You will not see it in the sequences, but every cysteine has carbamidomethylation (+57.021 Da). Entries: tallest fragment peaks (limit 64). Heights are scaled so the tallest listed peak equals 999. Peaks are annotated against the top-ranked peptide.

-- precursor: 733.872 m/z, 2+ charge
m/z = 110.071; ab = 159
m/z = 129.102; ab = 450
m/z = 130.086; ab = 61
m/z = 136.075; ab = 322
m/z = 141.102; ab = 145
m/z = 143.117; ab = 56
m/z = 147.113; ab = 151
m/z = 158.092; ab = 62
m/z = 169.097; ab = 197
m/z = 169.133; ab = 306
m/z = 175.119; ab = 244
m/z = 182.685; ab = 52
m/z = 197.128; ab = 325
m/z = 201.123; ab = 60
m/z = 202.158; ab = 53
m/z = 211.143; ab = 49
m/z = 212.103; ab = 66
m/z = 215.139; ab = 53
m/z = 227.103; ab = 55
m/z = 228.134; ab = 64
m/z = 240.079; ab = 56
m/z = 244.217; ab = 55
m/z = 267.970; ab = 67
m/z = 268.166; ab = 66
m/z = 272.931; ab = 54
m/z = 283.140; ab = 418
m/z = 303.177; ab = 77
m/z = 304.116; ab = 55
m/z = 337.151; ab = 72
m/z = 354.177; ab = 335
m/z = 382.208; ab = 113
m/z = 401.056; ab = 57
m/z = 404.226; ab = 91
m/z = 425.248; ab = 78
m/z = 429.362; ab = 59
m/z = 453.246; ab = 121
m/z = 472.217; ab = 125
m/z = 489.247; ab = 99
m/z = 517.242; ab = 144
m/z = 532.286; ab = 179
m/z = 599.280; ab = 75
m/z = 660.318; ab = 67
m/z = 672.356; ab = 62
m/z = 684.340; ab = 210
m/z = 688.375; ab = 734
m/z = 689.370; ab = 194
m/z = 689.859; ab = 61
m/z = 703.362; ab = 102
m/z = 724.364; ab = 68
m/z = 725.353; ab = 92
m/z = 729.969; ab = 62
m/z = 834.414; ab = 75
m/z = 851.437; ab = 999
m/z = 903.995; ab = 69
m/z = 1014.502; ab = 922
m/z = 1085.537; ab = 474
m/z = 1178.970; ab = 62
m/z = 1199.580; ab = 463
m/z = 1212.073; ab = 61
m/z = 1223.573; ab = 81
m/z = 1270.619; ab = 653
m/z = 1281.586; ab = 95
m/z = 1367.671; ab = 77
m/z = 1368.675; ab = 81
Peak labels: 175.119 -> y1 +R; 303.177 -> y2 +Q; 404.226 -> y3 +T; 532.286 -> y4 +Q; 688.375 -> y6 +GV; 851.437 -> y7 +Y; 1014.502 -> y8 +Y; 1085.537 -> y9 +A; 1199.580 -> y10 +N; 1270.619 -> y11 +A; 1367.671 -> y12 +P; 684.340 -> y12(2+); 197.128 -> b2 +VP; 268.166 -> b3 +A; 382.208 -> b4 +N; 453.246 -> b5 +A; 158.092 -> y1-NH3; 834.414 -> y7-NH3; 599.280 -> b6-NH3; 169.133 -> a2; 425.248 -> a5; 725.353 -> prec-NH3(2+); 141.102 -> internal-PA-CO; 169.097 -> internal-PA; 228.134 -> internal-VQ; 283.140 -> internal-PAN; 354.177 -> internal-PANA; 517.242 -> internal-PANAY; 136.075 -> imm Y; 1368.675 -> y12 13C
Best candidate: VPANAYYGVQTQR
How sure: confident, 99%
Not ruled out: n/a
Formula: C65H99N19O20
Monoisotopic mass: 1465.7314 Da
Intensity explained: 73%
Backbone bonds with an ion: 11 of 12
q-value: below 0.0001
Precursor neutral mass: 1465.729 Da

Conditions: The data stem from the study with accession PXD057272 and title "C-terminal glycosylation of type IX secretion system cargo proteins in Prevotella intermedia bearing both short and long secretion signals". The specimen is from Prevotella intermedia ATCC 25611 = DSM 20706. Sample details: strain: ATCC 25611; medium: brain-heart infusion and tryptic soy broth with hemin, vitamin K and cysteine; time: 24 h growth. enzyme=trypsin. MS/MS acquired on Orbitrap Fusion Lumos.